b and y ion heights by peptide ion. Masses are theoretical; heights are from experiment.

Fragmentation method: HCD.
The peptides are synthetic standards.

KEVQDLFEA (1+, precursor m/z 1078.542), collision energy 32
258.145	19	b(2)
357.213	34	b(3)
485.272	27	b(4)
600.299	100	b(5)
713.383	62	b(6)
860.451	58	b(7)
989.494	38	b(8)

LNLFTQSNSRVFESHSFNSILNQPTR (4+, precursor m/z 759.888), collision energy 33
175.119	28	y(1)
228.134	100	b(2)
276.167	3	y(2)
341.218	20	b(3)
373.219	26	y(3)
501.278	10	y(4)
615.321	31	y(5)
704.373	5	b(12)++
707.365	9	y(12)++
728.405	55	y(6)
750.881	12	y(13)++
804.425	3	b(7)
815.403	4	y(14)++
816.739	4	y(21)+++
841.489	16	y(7)
850.421	18	y(22)+++
880.939	4	b(15)++
888.937	5	y(15)++
899.444	11	y(23)+++
918.468	5	b(8)
928.521	27	y(8)
1016.522	8	y(17)++
1042.564	31	y(9)
1160.575	7	y(20)++
1161.601	9	b(10)
1189.632	25	y(10)
1224.604	5	y(21)++
1260.670	3	b(11)
1275.128	5	y(22)++
1276.664	32	y(11)

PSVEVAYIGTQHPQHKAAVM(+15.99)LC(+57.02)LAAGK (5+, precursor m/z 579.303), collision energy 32
147.113	28	y(1)
185.092	15	b(2)
204.134	33	y(2)
275.171	24	y(3)
284.160	15	b(3)
346.208	16	y(4)
413.203	73	b(4)
440.225	7	y(8)++
459.293	12	y(5)
489.759	4	y(9)++
505.271	4	y(14)+++
512.271	47	b(5)
583.308	79	y(16)+++
583.309	79	b(6)
615.320	9	b(17)+++
619.323	21	y(6)
624.844	9	y(12)++
659.677	7	y(18)+++
678.684	100	y(19)+++
690.351	6	b(13)++
693.373	8	y(13)++
716.379	31	y(20)+++
732.407	24	y(7)
746.372	31	b(7)
770.733	8	y(21)+++
805.929	24	y(15)++
874.458	8	y(16)++
879.443	15	y(8)
978.511	6	y(9)
1017.522	9	y(19)++
1017.525	9	b(10)
1049.548	9	y(10)
1120.585	11	y(11)

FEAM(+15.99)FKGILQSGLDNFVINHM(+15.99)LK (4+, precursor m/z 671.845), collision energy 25
147.113	2	y(1)
260.197	1	y(2)
277.118	40	b(2)
329.671	2	y(5)++
348.155	7	b(3)
386.213	4	y(6)++
407.232	2	y(3)
435.747	3	y(7)++
470.733	3	b(8)++
495.191	2	b(4)
501.926	3	y(13)+++
527.276	6	b(9)++
544.291	2	y(4)
544.612	5	y(14)+++
566.303	6	y(9)++
582.307	8	y(15)+++
591.305	9	b(10)++
623.816	8	y(10)++
634.821	3	b(11)++
658.334	12	y(5)
663.332	18	b(12)++
680.358	7	y(11)++
681.707	3	y(18)+++
708.869	23	y(12)++
730.729	12	y(19)+++
752.385	48	y(13)++
771.418	15	y(6)
779.741	11	y(20)+++
803.420	100	y(21)+++
816.414	24	y(14)++
834.409	8	b(15)++
846.435	18	y(22)+++
846.755	16	b(22)+++
870.487	7	y(7)
872.956	9	y(15)++
940.460	12	b(8)
958.009	7	y(17)++
1053.544	6	b(9)

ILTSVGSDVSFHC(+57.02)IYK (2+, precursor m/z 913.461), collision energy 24
227.175	22	b(2)
514.324	18	b(5)
583.291	24	y(4)
706.337	18	y(12)++
749.853	25	y(13)++
800.377	95	y(14)++
856.919	17	y(15)++
954.450	33	y(7)
1053.519	19	y(8)
1243.632	22	b(12)
1255.578	18	y(10)
1312.599	100	y(11)
1498.699	17	y(13)
1599.747	18	y(14)

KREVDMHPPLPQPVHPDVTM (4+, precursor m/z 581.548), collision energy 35
150.058	100	y(1)
251.106	19	y(2)
257.161	1	b(4)++
285.203	1	b(2)
331.836	1	b(8)+++
364.187	1	b(9)+++
401.882	3	b(10)+++
448.221	1	y(8)++
448.724	30	b(7)++
476.919	3	b(12)+++
497.250	19	b(8)++
513.314	1	b(4)
522.270	1	y(14)+++
545.777	7	b(9)++
562.254	2	y(5)
587.979	7	b(15)+++
602.319	47	b(10)++
620.330	1	b(16)+++
628.341	22	b(5)
650.845	2	b(11)++
658.672	38	b(17)+++
691.695	12	b(18)+++
699.313	1	y(6)
714.371	1	y(13)++
714.874	14	b(12)++
725.377	4	b(19)+++
759.382	4	b(6)
763.401	2	b(13)++
812.935	13	b(14)++
848.421	1	y(15)++
881.464	14	b(15)++
895.434	4	y(8)
896.441	33	b(7)
987.504	1	b(17)++
1203.630	1	b(10)

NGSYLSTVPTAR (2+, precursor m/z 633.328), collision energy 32
172.072	17	b(2)
175.119	5	y(1)
246.156	1	y(2)
259.104	17	b(3)
347.204	1	y(3)
422.167	4	b(4)
444.257	46	y(4)
535.251	2	b(5)
543.325	15	y(5)
622.283	1	b(6)
644.373	28	y(6)
723.331	1	b(7)
731.405	100	y(7)
844.489	56	y(8)
1007.552	31	y(9)
1094.584	6	y(10)
1151.605	1	y(11)

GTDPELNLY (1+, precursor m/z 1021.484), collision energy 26
274.103	2	b(3)
295.165	5	y(2)
371.156	4	b(4)
409.208	5	y(3)
500.199	20	b(5)
522.292	10	y(4)
613.283	89	b(6)
651.335	1	y(5)
727.326	62	b(7)
748.388	66	y(6)
840.410	100	b(8)
863.415	7	y(7)

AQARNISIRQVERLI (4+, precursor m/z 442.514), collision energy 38
132.102	15	y(1)
200.103	12	b(2)
214.124	2	b(4)++
245.186	6	y(2)
271.140	2	b(3)
271.146	2	b(5)++
401.287	11	y(3)
427.241	3	b(4)
457.283	14	y(7)++
499.639	5	y(12)+++
513.825	19	y(8)++
523.318	100	y(13)+++
530.330	17	y(4)
541.284	15	b(5)
557.341	81	y(9)++
566.004	55	y(14)+++
613.883	16	y(10)++
629.398	15	y(5)
654.368	10	b(6)
670.904	28	y(11)++
757.457	16	y(6)

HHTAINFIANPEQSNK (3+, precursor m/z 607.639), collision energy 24
147.113	2	y(1)
261.156	3	y(2)
275.125	4	b(2)
280.651	1	b(5)++
337.672	29	b(6)++
348.188	6	y(3)
351.674	25	y(6)++
376.173	1	b(3)
408.696	10	y(7)++
411.206	100	b(7)++
444.215	4	y(8)++
447.210	3	b(4)
467.748	38	b(8)++
476.246	4	y(4)
500.757	3	y(9)++
503.267	30	b(9)++
560.288	18	b(10)++
560.294	18	b(5)
574.291	1	y(10)++
605.289	4	y(5)
608.815	1	b(11)++
631.312	1	y(11)++
673.336	1	b(12)++
674.337	41	b(6)
702.342	70	y(6)
737.365	1	b(13)++
780.881	1	b(14)++
816.385	46	y(7)
821.405	75	b(7)
887.422	85	y(8)
934.489	11	b(8)
1000.506	9	y(9)
1005.526	9	b(9)
1119.569	6	b(10)
1147.574	2	y(10)